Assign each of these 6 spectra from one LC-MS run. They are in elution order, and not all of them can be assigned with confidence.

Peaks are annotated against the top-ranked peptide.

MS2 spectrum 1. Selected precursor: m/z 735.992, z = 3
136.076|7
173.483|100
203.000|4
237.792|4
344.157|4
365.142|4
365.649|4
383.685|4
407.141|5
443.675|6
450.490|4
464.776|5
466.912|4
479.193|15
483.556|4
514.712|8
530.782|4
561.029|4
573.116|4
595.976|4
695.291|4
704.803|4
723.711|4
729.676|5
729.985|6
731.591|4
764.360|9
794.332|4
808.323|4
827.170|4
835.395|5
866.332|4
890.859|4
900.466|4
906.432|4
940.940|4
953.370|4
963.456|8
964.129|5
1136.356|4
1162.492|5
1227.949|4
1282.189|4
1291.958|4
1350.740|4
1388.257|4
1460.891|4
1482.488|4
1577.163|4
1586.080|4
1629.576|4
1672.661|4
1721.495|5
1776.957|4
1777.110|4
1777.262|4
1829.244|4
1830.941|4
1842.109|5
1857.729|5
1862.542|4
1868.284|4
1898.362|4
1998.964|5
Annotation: y6 (764.360), y7 +A (835.395), y8 +A (906.432), y9 +G (963.456), b3 +M[+15.9949]C[+57.0215]V (407.141), y19-H2O²⁺ (940.940), p-H2O³⁺ (729.985), imm. Y (136.076)
Likeliest peptide: M[+15.9949]C[+57.0215]VSTYQAASGAGAAAM[+15.9949]EELR (0.90)
Source protein: aspartate-semialdehyde dehydrogenase (CHLRE_09g389689v5, A8J173)

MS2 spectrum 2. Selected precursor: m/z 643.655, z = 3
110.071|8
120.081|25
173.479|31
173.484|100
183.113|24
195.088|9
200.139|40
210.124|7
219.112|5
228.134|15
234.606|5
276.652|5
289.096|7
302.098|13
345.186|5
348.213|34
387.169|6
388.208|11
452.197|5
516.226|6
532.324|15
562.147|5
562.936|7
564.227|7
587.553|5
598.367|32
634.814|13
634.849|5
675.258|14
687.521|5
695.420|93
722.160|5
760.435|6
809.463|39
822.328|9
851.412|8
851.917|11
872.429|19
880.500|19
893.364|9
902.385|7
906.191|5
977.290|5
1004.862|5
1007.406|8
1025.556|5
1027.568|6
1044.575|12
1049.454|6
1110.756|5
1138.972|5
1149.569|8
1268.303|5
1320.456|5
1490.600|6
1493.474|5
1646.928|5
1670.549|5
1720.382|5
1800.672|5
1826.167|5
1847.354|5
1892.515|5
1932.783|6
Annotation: y5 (598.367), y6 +P (695.420), y6²⁺ (348.213), y7 +N (809.463), y8 +A (880.500), y9 +F (1027.568), y15²⁺ (851.412), b2 +QV (228.134), b8 (902.385), b9 +F (1049.454), b2-H2O (210.124), a2 (200.139), internal FA (219.112), internal C[+57.0215]Q (289.096), internal PGMT (387.169), internal PGMTC[+57.0215]Q (675.258), imm. F (120.081), y15²⁺ 13C (851.917)
Likeliest peptide: QVPGMTC[+57.0215]QFANPPVQVR (0.90)
Source protein: threonine synthase (CHLRE_10g451900v5, A8HZZ1)

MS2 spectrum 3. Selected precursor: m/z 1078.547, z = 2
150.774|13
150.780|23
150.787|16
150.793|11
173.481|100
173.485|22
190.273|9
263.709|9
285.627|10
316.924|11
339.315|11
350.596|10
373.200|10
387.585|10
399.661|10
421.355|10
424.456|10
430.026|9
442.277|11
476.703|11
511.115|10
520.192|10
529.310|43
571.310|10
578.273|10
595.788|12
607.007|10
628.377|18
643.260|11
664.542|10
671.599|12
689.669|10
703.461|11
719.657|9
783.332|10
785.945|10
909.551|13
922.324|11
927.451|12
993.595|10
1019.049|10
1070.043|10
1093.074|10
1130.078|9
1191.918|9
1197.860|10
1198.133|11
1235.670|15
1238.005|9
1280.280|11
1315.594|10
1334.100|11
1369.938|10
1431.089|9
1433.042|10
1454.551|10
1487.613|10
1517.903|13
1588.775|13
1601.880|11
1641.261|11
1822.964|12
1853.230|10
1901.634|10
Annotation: y4 (442.277), y5 +S (529.310), y6 +V (628.377), y9 +PAI (909.551), y13-CH4SO (1235.670), p-NH3²⁺ (1070.043)
Likeliest peptide: GAAGVLEC[+57.0215]VAGDM[+15.9949]PAIVSPAVR (0.60) / other (0.40)

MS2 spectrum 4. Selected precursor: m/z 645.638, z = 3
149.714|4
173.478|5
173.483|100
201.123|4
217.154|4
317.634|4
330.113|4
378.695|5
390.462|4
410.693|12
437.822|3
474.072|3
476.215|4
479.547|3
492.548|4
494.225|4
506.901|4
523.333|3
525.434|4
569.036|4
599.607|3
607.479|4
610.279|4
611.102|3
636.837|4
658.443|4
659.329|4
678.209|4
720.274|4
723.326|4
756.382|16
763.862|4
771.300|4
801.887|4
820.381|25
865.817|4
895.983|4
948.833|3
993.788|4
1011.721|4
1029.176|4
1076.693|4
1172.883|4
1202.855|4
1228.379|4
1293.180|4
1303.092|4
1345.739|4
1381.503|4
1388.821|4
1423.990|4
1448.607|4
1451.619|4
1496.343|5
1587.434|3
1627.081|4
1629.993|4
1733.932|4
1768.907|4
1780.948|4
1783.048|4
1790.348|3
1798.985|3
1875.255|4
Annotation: y6 (723.326), y7 +P (820.381), y7²⁺ (410.693), y8²⁺ +M (476.215), y6-CH4SO (659.329), y7-CH4SO (756.382), y7-CH4SO²⁺ (378.695)
Likeliest peptide: LEIDLAEAEMPGLM[+15.9949]AC[+57.0215]R (0.60) / other (0.40)

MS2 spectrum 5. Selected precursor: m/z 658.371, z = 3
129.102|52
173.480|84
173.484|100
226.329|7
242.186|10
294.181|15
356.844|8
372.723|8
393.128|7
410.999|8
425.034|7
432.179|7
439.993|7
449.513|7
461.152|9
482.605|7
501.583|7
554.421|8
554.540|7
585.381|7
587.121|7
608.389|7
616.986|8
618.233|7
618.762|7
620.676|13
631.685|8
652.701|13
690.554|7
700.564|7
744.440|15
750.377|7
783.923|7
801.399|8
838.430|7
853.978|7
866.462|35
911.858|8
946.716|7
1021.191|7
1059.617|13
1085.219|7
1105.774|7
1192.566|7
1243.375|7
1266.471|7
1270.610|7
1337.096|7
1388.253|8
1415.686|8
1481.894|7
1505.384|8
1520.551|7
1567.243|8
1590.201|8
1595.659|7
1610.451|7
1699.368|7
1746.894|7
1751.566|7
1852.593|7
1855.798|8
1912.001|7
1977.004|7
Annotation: y2 +FK (294.181), y6 (744.440), y6²⁺ (372.723), y9 +TTL (1059.617), y15²⁺ (866.462), y16³⁺ +K (620.676), b2 +LK (242.186), b7 (801.399), b14²⁺ (783.923), y1-H2O (129.102), p-NH3³⁺ (652.701)
Likeliest peptide: LKTDDEVLTTLHSLLFK (0.90)
Source protein: DEK-C domain-containing protein (CHLRE_12g513150v5, A8JH97)

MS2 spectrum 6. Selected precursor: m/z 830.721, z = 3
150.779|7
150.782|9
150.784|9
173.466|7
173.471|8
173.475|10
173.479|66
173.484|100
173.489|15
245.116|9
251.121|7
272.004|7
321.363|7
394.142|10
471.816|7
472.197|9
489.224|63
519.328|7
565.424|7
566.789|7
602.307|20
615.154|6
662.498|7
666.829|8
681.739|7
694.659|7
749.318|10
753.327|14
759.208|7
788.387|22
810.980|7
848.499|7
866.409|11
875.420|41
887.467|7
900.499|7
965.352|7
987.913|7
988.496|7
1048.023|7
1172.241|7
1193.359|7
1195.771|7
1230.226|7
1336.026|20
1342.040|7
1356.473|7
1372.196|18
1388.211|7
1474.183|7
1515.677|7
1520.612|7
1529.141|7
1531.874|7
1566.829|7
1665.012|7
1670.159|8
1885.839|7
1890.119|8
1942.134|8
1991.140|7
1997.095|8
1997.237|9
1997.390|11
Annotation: y4 (489.224), y4²⁺ (245.116), y5 +I (602.307), y6 +W (788.387), y7 +S (875.420), y8 +I (988.496), b3 +MFD (394.142), b6 +PVY (753.327), b7 +L (866.409), y4-NH3 (472.197), a2 (251.121)
Likeliest peptide: MFDPVYLFDEGSTISWIPC[+57.0215]GR (0.90)
Source protein: Phosphoribulokinase, chloroplastic (PRKA, P19824)

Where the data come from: Species sampled: Chlamydomonas reinhardtii. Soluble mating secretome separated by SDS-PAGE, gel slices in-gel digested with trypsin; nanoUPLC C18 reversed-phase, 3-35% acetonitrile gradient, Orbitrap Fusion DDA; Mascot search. Recorded for this sample: material: soluble secretome of mating gametes; extract: SDS-PAGE gel slice, tryptic digest. Digestion protease: trypsin. Fragment spectra were generated by HCD and measured on Orbitrap Fusion.